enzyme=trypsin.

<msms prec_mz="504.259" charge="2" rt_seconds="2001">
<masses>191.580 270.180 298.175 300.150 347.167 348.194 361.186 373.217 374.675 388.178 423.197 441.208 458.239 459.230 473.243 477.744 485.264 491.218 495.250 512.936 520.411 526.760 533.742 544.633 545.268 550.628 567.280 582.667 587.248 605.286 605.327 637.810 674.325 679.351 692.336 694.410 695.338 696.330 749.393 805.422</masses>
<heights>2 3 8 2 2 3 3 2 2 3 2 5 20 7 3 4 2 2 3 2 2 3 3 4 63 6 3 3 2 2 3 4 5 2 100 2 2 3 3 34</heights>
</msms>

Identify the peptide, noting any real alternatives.
* TTIFSPEGR: 0.99

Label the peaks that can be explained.
298.175: b3-H2O+, 348.194: int(IFS), 361.186: y3+, 441.208: y4-NH3+, 458.239: y4+, 495.250: prec-H2O++, 545.268: y5+, 674.325: y6-H2O+, 692.336: y6+, 805.422: y7+

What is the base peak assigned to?
m/z 692.336 is y6+: the last 6 residues (FSPEGR), charge 1+.

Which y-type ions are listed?
y3, y4, y5, y6 and y7.